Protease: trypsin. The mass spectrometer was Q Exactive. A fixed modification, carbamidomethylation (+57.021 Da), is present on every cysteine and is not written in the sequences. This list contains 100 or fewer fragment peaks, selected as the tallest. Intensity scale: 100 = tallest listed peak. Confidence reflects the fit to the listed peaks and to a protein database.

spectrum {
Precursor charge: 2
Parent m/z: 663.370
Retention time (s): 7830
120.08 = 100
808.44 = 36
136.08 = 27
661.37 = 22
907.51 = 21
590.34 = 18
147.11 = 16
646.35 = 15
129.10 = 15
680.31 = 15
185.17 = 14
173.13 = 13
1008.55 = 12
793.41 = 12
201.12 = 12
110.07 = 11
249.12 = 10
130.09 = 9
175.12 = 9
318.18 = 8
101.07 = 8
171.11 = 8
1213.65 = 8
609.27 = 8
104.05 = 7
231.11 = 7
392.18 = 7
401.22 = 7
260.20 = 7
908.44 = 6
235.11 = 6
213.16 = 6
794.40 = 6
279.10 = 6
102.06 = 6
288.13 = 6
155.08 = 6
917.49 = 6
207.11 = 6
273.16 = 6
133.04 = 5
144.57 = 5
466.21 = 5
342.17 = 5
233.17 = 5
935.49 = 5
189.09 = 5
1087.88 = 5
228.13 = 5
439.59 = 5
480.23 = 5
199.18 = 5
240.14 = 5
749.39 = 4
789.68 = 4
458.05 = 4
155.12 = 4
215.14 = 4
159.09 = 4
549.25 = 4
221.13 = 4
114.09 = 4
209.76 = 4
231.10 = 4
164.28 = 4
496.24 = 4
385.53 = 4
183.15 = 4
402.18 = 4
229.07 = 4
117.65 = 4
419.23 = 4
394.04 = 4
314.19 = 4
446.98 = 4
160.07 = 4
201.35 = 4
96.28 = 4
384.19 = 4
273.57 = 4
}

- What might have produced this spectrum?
  LGFTVFAGCLLK
How sure: 0.99

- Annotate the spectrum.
  120.08 immonium F, 129.10 y1-H2O+, 130.09 y1-NH3+, 133.04 immonium C(cam), 147.11 y1+, 171.11 b2+, 260.20 y2+, 318.18 b3+, 401.22 b4-H2O+, 402.18 int(AGCL), 419.23 b4+, 590.34 y5+, 661.37 y6+, 808.44 y7+, 907.51 y8+, 1008.55 y9+

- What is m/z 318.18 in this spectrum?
  Peak at m/z 318.18, assigned b3+: the first 3 residues (LGF), charge 1+.

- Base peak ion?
  Peak m/z 120.08 -> immonium F: the immonium ion of phenylalanine.

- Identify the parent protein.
  'D-beta-hydroxybutyrate dehydrogenase, mitochondrial ' (BDH1, E6ZIX0), residues 97 to 108.

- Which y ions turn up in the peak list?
  y1, y2, y5, y6, y7, y8 and y9.